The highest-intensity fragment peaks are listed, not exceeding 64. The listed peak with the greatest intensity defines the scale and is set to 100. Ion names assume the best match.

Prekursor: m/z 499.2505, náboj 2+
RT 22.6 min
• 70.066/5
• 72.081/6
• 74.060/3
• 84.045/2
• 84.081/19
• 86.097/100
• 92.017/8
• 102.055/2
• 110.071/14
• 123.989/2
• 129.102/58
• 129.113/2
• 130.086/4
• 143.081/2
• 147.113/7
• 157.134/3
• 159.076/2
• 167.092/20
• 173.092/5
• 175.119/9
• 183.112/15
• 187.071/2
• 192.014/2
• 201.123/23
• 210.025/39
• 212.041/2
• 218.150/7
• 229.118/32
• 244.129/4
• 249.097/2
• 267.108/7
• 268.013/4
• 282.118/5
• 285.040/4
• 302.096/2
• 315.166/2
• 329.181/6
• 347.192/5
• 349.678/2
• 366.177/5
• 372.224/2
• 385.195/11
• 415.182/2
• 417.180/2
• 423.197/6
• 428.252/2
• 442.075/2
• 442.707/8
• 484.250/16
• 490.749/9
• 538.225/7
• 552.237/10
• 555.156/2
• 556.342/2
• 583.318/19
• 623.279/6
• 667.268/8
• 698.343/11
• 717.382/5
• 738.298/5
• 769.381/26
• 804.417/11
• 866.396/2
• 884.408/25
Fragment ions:
y1 147.113
y2 218.150
y3 347.192
y4 484.250
y5 583.318
y6 698.343
y6 2+ 349.678
y7 769.381
y7 2+ 385.195
y8 884.408
y8 2+ 442.707
b2 229.118
b4 415.182
y1-H2O 129.102
y1-NH3 130.086
y3-H2O 329.181
y8-H2O 866.396
a2 201.123
DA-CO internal 159.076
DA internal 187.071
HE-H2O internal 249.097
HE internal 267.108
DAD internal 302.096
VHE internal 366.177
ADVH internal 423.197
V immonium 72.081
E-H2O immonium 84.045
K-NH3 immonium 84.081
L/I immonium 86.097
E immonium 102.055
H immonium 110.071
Sequence: LDADVHEAK
How sure: very high, 99%
Other contenders: none in contention
PTMs: none; Elemental formula: C42H68N12O16; Monoisotopic mass: 996.4876 Da; Error: -1.2 ppm; Cleavages seen: 8 of 8; Protein match: Aldo/keto reductase (RAM_24935, A0A9R0NZJ5); Location: 96-104; Organism: Amycolatopsis mediterranei; Observed mass: 996.486 Da

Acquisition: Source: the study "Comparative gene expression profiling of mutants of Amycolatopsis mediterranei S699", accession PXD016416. Sampled organism(s): Amycolatopsis mediterranei S699. The sample: material: cells. Proteins were subjected to digestion with trypsin. The measurements were made on Q Exactive.